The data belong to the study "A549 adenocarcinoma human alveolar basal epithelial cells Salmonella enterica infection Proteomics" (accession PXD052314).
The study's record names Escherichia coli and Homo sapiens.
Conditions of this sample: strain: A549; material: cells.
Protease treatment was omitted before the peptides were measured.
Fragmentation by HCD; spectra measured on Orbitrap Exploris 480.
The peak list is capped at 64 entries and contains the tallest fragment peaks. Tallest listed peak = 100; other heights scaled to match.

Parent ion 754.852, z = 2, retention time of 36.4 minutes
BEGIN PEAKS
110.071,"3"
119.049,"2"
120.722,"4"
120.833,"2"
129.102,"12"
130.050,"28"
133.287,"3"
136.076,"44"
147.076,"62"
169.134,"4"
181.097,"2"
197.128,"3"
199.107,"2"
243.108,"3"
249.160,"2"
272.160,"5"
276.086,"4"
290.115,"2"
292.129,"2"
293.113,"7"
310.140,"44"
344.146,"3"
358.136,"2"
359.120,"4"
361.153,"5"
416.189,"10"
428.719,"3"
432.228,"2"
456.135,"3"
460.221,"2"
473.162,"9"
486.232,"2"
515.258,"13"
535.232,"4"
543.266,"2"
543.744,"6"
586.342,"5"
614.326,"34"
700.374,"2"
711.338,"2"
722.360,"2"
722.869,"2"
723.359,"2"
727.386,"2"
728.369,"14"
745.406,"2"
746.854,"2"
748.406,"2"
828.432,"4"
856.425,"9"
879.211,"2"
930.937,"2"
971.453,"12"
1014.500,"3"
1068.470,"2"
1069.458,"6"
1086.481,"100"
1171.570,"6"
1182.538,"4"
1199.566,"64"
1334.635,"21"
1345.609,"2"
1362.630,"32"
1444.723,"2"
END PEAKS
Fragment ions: 147.08 -> y1 +Q | 310.14 -> y2 +Y | 711.34 -> y12++ | 416.19 -> b4 | 515.26 -> b5 +V | 614.33 -> b6 +V | 728.37 -> b7 +N | 856.43 -> b8 +Q | 428.72 -> b8++ | 971.45 -> b9 +D | 486.23 -> b9++ | 1086.48 -> b10 +D | 543.74 -> b10++ | 1199.57 -> b11 +L | 1362.63 -> b12 +Y | 130.05 -> y1-NH3 | 292.13 -> y2-H2O | 293.11 -> y2-NH3 | 1068.47 -> b10-H2O | 1069.46 -> b10-NH3 | 535.23 -> b10-NH3++ | 1182.54 -> b11-NH3 | 1345.61 -> b12-NH3 | 700.37 -> a7 | 828.43 -> a8 | 1171.57 -> a11 | 1334.64 -> a12 | 243.11 -> NQ internal | 344.15 -> DDL internal | 358.14 -> NQD internal | 359.12 -> QDD internal | 473.16 -> NQDD internal | 136.08 -> immonium Y
ID: SRGDVVNQDDLYQ (prob. 0.99)
Elemental formula: C62H97N19O25; Calculated mass: 1507.6903 Da; Matched intensity: 86%; Source protein: Glyoxylate reductase/hydroxypyruvate reductase (GRHPR, Q9UBQ7); Residues: 244-256; Observed mass: 1507.689 Da; Residues the ladder does not order: R2-D4